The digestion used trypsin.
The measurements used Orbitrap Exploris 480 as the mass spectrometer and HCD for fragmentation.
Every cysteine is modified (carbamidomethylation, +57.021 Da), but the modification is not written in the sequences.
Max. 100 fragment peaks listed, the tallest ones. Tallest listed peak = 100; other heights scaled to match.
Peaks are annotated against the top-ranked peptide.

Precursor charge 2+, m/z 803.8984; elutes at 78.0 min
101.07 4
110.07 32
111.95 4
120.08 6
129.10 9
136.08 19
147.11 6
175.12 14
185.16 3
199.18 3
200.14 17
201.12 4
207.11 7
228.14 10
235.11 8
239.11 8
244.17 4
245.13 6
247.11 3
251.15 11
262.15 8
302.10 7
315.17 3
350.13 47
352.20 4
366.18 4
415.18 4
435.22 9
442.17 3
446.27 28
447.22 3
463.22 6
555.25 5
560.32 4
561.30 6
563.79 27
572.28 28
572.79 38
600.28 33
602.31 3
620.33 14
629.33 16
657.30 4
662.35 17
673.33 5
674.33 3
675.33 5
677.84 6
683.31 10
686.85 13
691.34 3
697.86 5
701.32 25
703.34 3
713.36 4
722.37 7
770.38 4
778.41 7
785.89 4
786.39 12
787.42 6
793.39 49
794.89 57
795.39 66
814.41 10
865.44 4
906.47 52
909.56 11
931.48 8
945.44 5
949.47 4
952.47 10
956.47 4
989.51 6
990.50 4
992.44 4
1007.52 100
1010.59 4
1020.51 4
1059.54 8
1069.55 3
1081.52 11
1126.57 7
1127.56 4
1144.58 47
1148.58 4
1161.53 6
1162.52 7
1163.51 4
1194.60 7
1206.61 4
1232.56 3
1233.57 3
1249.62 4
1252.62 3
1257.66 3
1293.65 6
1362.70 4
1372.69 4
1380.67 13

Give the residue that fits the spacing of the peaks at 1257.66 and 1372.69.
The separation is 115.03, consistent with aspartate (D) at residue mass 115.03.

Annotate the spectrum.
175.12 → y1
262.15 → y2
446.27 → y4
561.30 → y5
662.35 → y6
793.39 → y7
906.47 → y8
1007.52 → y9
1144.58 → y10
572.79 → y10^2
1257.66 → y11
629.33 → y11^2
1372.69 → y12
686.85 → y12^2
722.37 → y13^2
235.11 → b2
350.13 → b3
463.22 → b4
600.28 → b5
701.32 → b6
814.41 → b7
945.44 → b8
1161.53 → b10
1232.56 → b11
673.33 → b12^2
245.13 → y2-17
989.51 → y9-18
990.50 → y9-17
1126.57 → y10-18
1127.56 → y10-17
563.79 → y10-18^2
620.33 → y11-18^2
677.84 → y12-18^2
713.36 → y13-18^2
683.31 → b6-18
207.11 → a2
435.22 → a4
572.28 → a5
794.89 → p-18^2
201.12 → IS internal
239.11 → HT internal
251.15 → LH internal
352.20 → LHT internal
366.18 → DLH internal
110.07 → imm. H
136.08 → imm. Y
795.39 → p-18^2 isotope
1162.52 → b10 isotope

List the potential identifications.
1. YADLHTIMTDAISR: 0.99

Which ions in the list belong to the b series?
b2, b3, b4, b5, b6, b7, b8, b10, b11 and b12.

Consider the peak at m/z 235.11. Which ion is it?
m/z: 235.11 | Ion: b2 | Description: the first 2 residues (YA), charge 1+

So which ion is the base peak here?
m/z 1007.52 is assigned as y9, that is, the last 9 residues (TIMTDAISR), charge 1+.